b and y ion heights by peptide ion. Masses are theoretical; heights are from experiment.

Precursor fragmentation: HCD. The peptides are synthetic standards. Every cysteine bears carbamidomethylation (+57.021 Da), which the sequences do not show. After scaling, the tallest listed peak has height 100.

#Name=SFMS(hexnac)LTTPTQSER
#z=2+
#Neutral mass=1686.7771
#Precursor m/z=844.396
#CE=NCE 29
175.119 ... 3 (y1+)
235.108 ... 28 (b2+)
366.148 ... 15 (b3+)
391.194 ... 4 (y3+)
717.353 ... 82 (y6+)
818.400 ... 50 (y7+)
919.448 ... 100 (y8+)
1032.532 ... 25 (y9+)
$$$$

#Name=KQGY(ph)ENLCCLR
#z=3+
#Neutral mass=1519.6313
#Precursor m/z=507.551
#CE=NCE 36
175.119 ... 27 (y1+)
257.161 ... 6 (b2+)
288.203 ... 16 (y2+)
304.636 ... 4 (y4++)
314.182 ... 6 (b3+)
361.178 ... 1 (y5++)
448.234 ... 76 (y3+)
457.194 ... 2 (b7++)
557.212 ... 21 (b4+)
608.264 ... 100 (y4+)
686.255 ... 12 (b5+)
721.348 ... 16 (y5+)
800.297 ... 36 (b6+)
835.391 ... 3 (y6+)
913.382 ... 7 (b7+)
$$$$

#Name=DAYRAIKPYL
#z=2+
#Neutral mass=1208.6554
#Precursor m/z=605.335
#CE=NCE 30
295.165 ... 14 (y2+)
392.218 ... 59 (y3+)
458.256 ... 28 (b8++)
506.236 ... 3 (b4+)
520.313 ... 7 (y4+)
539.788 ... 34 (b9++)
547.821 ... 28 (y9++)
577.273 ... 3 (b5+)
690.357 ... 28 (b6+)
818.452 ... 100 (b7+)
$$$$

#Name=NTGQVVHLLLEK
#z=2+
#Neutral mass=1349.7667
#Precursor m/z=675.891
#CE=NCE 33
147.113 ... 54 (y1+)
216.098 ... 100 (b2+)
273.119 ... 13 (b3+)
276.155 ... 38 (y2+)
376.737 ... 4 (y6++)
389.239 ... 41 (y3+)
401.178 ... 34 (b4+)
475.805 ... 10 (y8++)
500.246 ... 21 (b5+)
502.324 ... 35 (y4+)
539.835 ... 7 (y9++)
568.345 ... 49 (y10++)
599.315 ... 9 (b6+)
615.408 ... 29 (y5+)
618.869 ... 37 (y11++)
736.374 ... 11 (b7+)
752.466 ... 80 (y6+)
849.458 ... 73 (b8+)
851.535 ... 82 (y7+)
950.603 ... 61 (y8+)
962.542 ... 34 (b9+)
1075.626 ... 13 (b10+)
1078.662 ... 16 (y9+)
1135.683 ... 70 (y10+)
1204.668 ... 13 (b11+)
$$$$

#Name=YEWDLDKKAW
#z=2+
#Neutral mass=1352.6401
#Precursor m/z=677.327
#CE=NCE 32
205.097 ... 50 (y1+)
276.134 ... 31 (y2+)
293.113 ... 100 (b2+)
380.721 ... 6 (y6++)
404.229 ... 38 (y3+)
438.235 ... 9 (y7++)
531.274 ... 55 (y8++)
532.324 ... 28 (y4+)
575.282 ... 15 (b9++)
594.219 ... 13 (b4+)
595.796 ... 17 (y9++)
647.351 ... 29 (y5+)
760.435 ... 27 (y6+)
875.462 ... 53 (y7+)
1061.542 ... 59 (y8+)
1078.520 ... 10 (b8+)
1149.557 ... 12 (b9+)
1190.584 ... 12 (y9+)
$$$$

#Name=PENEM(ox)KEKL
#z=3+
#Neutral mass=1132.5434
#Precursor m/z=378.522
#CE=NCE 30
132.102 ... 79 (y1+)
227.103 ... 100 (b2+)
259.171 ... 6 (y4++)
260.197 ... 64 (y2+)
332.689 ... 17 (y5++)
341.146 ... 81 (b3+)
389.239 ... 45 (y3+)
437.684 ... 12 (b7++)
454.231 ... 26 (y7++)
470.188 ... 83 (b4+)
501.732 ... 16 (b8++)
517.334 ... 48 (y4+)
518.753 ... 18 (y8++)
617.224 ... 7 (b5+)
664.370 ... 9 (y5+)
793.412 ... 7 (y6+)
874.361 ... 5 (b7+)
$$$$

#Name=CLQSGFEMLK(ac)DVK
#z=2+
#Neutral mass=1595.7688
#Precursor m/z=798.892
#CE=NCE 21
147.113 ... 12 (y1+)
246.181 ... 10 (y2+)
274.122 ... 47 (b2+)
361.208 ... 24 (y3+)
402.181 ... 52 (b3+)
489.213 ... 19 (b4+)
531.314 ... 21 (y4+)
546.234 ... 8 (b5+)
644.398 ... 15 (y5+)
662.334 ... 40 (y11++)
693.302 ... 13 (b6+)
718.876 ... 6 (y12++)
775.438 ... 19 (y6+)
822.345 ... 11 (b7+)
904.481 ... 32 (y7+)
953.386 ... 8 (b8+)
1051.549 ... 22 (y8+)
1066.470 ... 12 (b9+)
1108.571 ... 49 (y9+)
1195.603 ... 100 (y10+)
1236.575 ... 13 (b10+)
1323.661 ... 57 (y11+)
1351.602 ... 10 (b11+)
1450.671 ... 9 (b12+)
$$$$

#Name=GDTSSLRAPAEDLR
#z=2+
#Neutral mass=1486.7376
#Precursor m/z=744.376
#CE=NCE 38
173.056 ... 2 (b2+)
175.119 ... 19 (y1+)
274.103 ... 2 (b3+)
288.203 ... 100 (y2+)
403.230 ... 3 (y3+)
658.352 ... 17 (y12++)
700.362 ... 10 (y6+)
717.353 ... 5 (b7+)
771.400 ... 9 (y7+)
788.390 ... 2 (b8+)
1085.522 ... 3 (b11+)
1200.549 ... 32 (b12+)
$$$$

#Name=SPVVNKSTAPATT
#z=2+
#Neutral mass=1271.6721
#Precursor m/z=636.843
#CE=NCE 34
120.066 ... 28 (y1+)
185.092 ... 94 (b2+)
221.113 ... 85 (y2+)
284.160 ... 100 (b3+)
292.150 ... 4 (y3+)
313.187 ... 4 (b6++)
383.229 ... 35 (b4+)
389.203 ... 77 (y4+)
442.745 ... 5 (b9++)
460.240 ... 13 (y5+)
491.272 ... 12 (b10++)
497.272 ... 19 (b5+)
526.790 ... 10 (b11++)
577.314 ... 4 (b12++)
593.327 ... 3 (y12++)
625.367 ... 13 (b6+)
648.320 ... 2 (y7+)
712.399 ... 8 (b7+)
776.415 ... 8 (y8+)
813.446 ... 7 (b8+)
884.484 ... 51 (b9+)
890.458 ... 20 (y9+)
981.536 ... 2 (b10+)
989.526 ... 16 (y10+)
1052.573 ... 18 (b11+)
1088.595 ... 9 (y11+)
$$$$

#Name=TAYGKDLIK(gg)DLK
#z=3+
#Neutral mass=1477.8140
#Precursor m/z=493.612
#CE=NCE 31
147.113 ... 12 (y1+)
173.092 ... 29 (b2+)
260.197 ... 31 (y2+)
375.224 ... 8 (y3+)
543.830 ... 14 (y8++)
572.340 ... 31 (y9++)
610.320 ... 1 (b10++)
617.362 ... 31 (y4+)
636.299 ... 3 (b6+)
653.872 ... 100 (y10++)
689.390 ... 27 (y11++)
730.446 ... 14 (y5+)
749.383 ... 9 (b7+)
843.530 ... 8 (y6+)
862.467 ... 2 (b8+)
958.557 ... 21 (y7+)
1086.652 ... 2 (y8+)
1143.673 ... 3 (y9+)
$$$$